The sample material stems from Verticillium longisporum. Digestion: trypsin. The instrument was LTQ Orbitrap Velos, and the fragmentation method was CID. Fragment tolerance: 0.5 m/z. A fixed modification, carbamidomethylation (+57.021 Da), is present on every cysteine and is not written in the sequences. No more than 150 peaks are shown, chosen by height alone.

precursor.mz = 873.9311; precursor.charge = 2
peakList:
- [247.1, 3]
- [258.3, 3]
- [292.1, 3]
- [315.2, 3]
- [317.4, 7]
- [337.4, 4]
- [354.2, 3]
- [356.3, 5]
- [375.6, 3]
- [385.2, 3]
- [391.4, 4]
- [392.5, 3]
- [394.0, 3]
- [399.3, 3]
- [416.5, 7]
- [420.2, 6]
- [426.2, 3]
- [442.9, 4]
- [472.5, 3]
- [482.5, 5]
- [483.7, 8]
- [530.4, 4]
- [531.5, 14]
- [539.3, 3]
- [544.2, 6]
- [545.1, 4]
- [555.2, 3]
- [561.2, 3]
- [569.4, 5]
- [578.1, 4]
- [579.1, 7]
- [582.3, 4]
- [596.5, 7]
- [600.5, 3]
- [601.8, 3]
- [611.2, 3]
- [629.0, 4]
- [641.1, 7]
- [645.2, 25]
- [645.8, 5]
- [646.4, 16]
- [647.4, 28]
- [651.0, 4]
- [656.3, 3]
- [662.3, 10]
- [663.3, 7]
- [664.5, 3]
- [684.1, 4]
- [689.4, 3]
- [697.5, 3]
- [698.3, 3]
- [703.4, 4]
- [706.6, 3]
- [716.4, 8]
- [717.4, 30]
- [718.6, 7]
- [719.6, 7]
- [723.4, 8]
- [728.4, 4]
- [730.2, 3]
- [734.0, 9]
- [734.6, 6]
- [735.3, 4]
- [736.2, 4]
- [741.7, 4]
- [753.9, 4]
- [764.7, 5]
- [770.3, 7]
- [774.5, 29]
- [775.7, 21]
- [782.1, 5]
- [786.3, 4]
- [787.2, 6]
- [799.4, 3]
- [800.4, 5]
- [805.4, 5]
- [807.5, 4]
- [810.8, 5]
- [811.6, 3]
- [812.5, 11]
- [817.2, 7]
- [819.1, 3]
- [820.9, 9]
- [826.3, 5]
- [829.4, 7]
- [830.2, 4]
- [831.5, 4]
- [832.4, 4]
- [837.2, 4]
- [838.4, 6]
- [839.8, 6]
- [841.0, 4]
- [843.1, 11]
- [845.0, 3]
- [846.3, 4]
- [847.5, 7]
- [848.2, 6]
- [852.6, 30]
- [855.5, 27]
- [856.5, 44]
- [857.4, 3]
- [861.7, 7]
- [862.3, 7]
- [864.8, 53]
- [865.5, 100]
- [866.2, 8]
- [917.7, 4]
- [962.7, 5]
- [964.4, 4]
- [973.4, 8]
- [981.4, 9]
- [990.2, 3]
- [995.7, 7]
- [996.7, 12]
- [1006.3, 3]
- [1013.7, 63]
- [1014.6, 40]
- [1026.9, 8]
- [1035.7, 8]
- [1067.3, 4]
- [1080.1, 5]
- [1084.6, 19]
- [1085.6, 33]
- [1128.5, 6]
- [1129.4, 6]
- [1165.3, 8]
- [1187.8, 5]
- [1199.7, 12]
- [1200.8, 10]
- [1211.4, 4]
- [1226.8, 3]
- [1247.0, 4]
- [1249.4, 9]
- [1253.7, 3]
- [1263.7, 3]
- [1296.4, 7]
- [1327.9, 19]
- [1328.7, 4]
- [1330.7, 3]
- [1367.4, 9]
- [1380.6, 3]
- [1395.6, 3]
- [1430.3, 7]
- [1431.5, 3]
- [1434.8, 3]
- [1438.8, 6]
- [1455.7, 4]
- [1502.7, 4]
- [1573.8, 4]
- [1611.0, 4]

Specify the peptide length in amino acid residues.
16 residues in total.

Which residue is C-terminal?
It is arginine (R).

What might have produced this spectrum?
QYQQDAPAAATWVAAR (0.99)

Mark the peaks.
317.4 y3, 774.5 y7, 1013.7 y10, 1084.6 y11, 1199.7 y12, 1327.9 y13, 292.1 b2, 420.2 b3, 831.5 b7, 399.3 y4-NH3, 995.7 y10-H2O, 996.7 y10-NH3, 1438.8 y14-NH3, 530.4 b4-H2O, 716.4 b6-H2O, 717.4 b6-NH3, 864.8 parent-H2O²⁺, 718.6 b6-NH3 13C, 1014.6 y10 13C, 1200.8 y12 13C, 1328.7 y13 13C

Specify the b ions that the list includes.
b2, b3 and b7.

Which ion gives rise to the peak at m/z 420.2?
At m/z 420.2: b3, corresponding to the first 3 residues (QYQ), charge 1+.

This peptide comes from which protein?
Cutinase (HYQ45_005575, A0A8I3ATG8), residues 230 to 245 (other genes whose proteins hold it: 2).